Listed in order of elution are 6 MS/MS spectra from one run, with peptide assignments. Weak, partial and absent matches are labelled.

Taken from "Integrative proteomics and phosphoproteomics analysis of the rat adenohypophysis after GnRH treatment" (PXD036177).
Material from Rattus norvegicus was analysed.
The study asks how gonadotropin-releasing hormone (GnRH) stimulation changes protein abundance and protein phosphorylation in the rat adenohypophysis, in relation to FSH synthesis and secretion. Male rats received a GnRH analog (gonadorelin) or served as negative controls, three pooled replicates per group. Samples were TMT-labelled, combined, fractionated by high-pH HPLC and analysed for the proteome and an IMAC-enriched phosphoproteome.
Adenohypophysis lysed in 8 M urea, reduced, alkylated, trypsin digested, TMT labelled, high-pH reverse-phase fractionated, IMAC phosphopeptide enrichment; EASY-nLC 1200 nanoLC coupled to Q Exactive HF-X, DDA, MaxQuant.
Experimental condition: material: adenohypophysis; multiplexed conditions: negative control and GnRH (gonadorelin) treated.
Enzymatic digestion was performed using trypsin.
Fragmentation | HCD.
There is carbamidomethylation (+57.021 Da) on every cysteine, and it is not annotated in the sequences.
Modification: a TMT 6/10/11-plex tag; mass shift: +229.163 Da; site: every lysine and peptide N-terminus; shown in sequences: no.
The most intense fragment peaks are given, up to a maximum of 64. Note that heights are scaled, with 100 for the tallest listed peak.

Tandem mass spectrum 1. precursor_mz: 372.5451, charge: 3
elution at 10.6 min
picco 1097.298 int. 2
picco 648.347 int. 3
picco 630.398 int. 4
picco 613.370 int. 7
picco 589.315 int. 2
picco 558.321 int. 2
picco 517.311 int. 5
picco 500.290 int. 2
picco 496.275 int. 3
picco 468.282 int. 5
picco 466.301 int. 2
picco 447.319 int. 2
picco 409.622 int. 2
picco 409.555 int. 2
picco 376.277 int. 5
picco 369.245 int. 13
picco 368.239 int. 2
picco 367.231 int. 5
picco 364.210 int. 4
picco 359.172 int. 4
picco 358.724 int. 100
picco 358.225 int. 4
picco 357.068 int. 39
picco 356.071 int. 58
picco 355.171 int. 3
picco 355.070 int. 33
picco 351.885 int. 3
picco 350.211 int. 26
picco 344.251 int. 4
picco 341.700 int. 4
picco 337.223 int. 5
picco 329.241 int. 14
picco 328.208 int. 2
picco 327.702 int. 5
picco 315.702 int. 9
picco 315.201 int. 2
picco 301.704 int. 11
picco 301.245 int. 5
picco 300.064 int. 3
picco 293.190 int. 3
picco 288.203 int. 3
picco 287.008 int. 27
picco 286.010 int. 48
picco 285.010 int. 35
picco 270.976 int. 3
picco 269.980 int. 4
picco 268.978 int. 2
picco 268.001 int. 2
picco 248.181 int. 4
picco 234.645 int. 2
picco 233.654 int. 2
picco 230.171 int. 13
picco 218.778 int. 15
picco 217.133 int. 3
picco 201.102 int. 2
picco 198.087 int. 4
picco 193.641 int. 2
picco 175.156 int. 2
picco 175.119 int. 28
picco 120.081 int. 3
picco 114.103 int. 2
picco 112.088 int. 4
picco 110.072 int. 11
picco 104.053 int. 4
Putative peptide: HTMQTIR [0.90]
Matched intensity: 13%
Neutral mass: 1114.613 Da
Interpreted peaks: M immonium = 104.05; H immonium = 110.07; R-NH3 immonium = 112.09; y_1 = 175.12; tag ion = 230.17; b_2 2+ = 234.65; y_2 = 288.20; b_1 = 367.23; b_2 = 468.28; y_4-NH3 = 500.29; y_4 = 517.31; y_5 = 648.35

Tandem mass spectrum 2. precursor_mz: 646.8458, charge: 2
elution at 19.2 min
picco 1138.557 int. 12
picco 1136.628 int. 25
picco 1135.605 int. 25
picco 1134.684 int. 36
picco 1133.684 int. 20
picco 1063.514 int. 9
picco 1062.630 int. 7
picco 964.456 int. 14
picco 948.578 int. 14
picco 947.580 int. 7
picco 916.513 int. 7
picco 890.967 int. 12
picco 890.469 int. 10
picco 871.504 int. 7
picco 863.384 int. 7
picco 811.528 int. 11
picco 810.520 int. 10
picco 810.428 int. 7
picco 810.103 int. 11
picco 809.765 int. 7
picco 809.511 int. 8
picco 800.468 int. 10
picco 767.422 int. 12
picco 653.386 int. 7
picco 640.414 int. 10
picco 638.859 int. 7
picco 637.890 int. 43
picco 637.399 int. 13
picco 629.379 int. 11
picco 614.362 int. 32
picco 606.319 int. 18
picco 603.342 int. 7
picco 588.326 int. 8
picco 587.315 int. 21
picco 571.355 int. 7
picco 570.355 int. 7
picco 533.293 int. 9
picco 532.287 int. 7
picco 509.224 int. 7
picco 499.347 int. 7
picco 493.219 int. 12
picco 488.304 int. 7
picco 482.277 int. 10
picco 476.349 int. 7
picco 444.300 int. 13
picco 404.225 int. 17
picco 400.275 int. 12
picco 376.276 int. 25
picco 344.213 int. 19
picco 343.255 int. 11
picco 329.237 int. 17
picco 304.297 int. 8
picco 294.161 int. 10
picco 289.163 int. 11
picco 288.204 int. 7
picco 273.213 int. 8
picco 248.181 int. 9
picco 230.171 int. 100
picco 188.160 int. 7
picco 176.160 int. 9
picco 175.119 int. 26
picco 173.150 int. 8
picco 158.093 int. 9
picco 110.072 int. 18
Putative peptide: VAVTAEACSR [0.90]
Matched intensity: 24%
Neutral mass: 1291.677 Da
Interpreted peaks: y_1-NH3 = 158.09; y_1 = 175.12; tag ion = 230.17; b_1 = 329.24; b_2 = 400.28; y_4 = 493.22; b_3 = 499.35; b_6 = 800.47; b_7 = 871.50; y_9 = 964.46

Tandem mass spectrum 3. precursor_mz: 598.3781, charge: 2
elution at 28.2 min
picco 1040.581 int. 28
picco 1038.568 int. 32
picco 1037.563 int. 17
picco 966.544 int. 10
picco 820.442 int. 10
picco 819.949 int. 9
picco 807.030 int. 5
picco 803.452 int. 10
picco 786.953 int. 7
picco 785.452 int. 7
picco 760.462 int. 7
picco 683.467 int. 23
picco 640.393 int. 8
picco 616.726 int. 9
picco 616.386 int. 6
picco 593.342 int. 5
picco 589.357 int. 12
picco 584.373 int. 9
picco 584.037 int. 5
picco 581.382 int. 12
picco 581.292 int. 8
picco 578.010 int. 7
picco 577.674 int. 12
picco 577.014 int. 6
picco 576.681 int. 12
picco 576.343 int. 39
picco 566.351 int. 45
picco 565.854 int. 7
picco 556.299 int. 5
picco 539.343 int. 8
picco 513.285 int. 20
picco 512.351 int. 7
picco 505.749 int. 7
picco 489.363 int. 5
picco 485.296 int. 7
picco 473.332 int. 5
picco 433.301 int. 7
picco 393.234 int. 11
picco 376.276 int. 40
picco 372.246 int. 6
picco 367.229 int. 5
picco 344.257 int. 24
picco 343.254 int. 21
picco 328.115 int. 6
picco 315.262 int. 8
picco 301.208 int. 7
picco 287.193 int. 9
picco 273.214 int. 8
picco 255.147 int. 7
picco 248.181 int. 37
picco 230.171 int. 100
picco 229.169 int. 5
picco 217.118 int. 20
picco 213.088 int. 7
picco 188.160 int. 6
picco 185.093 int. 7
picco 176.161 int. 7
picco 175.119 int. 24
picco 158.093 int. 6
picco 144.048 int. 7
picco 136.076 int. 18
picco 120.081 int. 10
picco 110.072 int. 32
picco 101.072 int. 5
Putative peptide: GPEPPLK [0.60]; else PGELPPK [0.30]
Neutral mass: 1194.742 Da
Interpreted peaks (top candidate): tag ion = 230.17; b_1 = 287.19; y_1 = 376.28; a_3 = 485.30; y_2 = 489.36; b_3 = 513.29; y_4 = 683.47

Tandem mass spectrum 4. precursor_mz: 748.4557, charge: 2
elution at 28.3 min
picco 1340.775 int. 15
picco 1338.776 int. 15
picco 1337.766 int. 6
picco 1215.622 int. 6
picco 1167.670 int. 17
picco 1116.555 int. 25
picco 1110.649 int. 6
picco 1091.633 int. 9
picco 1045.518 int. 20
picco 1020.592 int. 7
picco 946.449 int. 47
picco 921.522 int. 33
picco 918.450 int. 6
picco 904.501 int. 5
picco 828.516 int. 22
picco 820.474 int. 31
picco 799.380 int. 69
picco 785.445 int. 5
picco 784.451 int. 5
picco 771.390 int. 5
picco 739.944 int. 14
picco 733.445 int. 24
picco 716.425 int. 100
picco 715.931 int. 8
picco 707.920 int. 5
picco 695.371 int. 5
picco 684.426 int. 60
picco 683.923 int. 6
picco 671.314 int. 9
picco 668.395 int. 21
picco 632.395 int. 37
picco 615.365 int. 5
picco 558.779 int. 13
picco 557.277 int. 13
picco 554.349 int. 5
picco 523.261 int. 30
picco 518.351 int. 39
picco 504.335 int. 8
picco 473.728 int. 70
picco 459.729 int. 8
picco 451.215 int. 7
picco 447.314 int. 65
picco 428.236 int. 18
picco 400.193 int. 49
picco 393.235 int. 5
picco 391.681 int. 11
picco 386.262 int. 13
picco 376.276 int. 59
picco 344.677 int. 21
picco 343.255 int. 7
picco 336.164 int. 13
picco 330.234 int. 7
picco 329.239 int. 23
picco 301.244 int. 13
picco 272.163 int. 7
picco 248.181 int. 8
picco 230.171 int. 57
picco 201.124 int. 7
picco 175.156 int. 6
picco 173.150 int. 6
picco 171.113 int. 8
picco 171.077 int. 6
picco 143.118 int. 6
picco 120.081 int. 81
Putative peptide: VGPANPNLQK [0.99]
Matched intensity: 19%
Neutral mass: 1494.897 Da
Interpreted peaks: tag ion = 230.17; a_1 = 301.24; b_1 = 329.24; y_1 = 376.28; b_2 = 386.26; y_2 = 504.34; b_4 = 554.35; b_5 = 668.40; precursor-NH3 2+ = 739.94; y_5 = 828.52; y_8 = 1110.65; y_9 = 1167.67

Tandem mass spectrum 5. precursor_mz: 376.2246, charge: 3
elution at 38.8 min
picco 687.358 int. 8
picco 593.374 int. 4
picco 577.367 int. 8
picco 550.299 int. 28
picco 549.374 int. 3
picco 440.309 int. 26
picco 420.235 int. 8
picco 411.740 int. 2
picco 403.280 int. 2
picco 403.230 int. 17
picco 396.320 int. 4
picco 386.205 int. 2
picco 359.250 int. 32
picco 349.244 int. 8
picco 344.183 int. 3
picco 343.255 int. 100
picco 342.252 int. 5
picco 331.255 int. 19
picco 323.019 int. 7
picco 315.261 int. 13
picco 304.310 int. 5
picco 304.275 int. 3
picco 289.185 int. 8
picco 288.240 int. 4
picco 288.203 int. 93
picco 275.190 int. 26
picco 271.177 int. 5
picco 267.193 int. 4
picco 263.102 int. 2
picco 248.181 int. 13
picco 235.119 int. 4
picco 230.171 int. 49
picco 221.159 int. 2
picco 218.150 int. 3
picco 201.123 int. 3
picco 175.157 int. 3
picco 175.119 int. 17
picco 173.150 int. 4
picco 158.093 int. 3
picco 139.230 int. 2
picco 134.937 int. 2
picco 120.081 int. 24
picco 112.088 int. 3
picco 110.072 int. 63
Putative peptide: LPHFDLR [0.99]
Matched intensity: 75%
Neutral mass: 1125.652 Da
Interpreted peaks: H immonium = 110.07; R-NH3 immonium = 112.09; F immonium = 120.08; y_1-NH3 = 158.09; y_1 = 175.12; tag ion = 230.17; int. PH = 235.12; int. FD = 263.10; y_2-NH3 = 271.18; y_2 = 288.20; b_3 2+ = 289.19; a_1 = 315.26; b_1 = 343.26; y_5 2+ = 344.18; y_3-NH3 = 386.21; y_3 = 403.23; b_5 2+ = 420.24; b_2 = 440.31; a_3 = 549.37; y_4 = 550.30; b_3 = 577.37; y_5 = 687.36

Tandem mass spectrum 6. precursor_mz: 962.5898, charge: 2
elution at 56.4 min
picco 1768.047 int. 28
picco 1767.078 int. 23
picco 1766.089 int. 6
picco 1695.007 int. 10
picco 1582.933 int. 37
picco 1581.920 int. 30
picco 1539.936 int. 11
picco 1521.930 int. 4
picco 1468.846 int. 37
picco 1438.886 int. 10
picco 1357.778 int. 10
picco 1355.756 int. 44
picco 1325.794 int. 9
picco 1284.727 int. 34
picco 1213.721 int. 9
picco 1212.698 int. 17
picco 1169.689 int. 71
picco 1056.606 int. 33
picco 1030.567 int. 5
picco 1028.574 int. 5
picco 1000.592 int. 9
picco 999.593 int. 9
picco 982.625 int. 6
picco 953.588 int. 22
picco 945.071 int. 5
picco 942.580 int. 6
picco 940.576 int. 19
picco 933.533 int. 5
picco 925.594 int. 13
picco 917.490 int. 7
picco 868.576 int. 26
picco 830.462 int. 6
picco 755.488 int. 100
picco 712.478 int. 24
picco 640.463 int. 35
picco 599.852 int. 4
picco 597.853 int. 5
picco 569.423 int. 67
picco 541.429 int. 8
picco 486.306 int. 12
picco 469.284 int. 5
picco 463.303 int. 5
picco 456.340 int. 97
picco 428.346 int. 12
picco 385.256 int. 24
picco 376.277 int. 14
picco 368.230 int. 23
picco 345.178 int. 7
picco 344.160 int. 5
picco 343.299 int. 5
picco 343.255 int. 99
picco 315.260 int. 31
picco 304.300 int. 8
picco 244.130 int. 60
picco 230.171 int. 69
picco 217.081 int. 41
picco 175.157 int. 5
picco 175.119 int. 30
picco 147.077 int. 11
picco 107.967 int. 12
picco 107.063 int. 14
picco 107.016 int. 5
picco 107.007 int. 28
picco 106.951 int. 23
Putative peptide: LLLADLGGTELLTPLR [0.99]
Matched intensity: 73%
Neutral mass: 1923.165 Da
Interpreted peaks: y_1 = 175.12; tag ion = 230.17; a_1 = 315.26; b_1 = 343.26; y_3-NH3 = 368.23; y_3 = 385.26; a_2 = 428.35; b_2 = 456.34; y_4-NH3 = 469.28; y_4 = 486.31; a_3 = 541.43; b_3 = 569.42; b_4 = 640.46; y_6 = 712.48; b_5 = 755.49; b_6 = 868.58; b_7 = 925.59; y_8 = 942.58; precursor-H2O 2+ = 953.59; b_8 = 982.63; y_9 = 999.59; y_9 isotope = 1000.59; y_10 = 1056.61; y_11 = 1169.69; b_10 = 1212.70; y_12 = 1284.73; b_11 = 1325.79; y_13 = 1355.76; b_12 = 1438.89; y_14 = 1468.85; b_13-H2O = 1521.93; b_13 = 1539.94; y_15 = 1581.92; y_15 isotope = 1582.93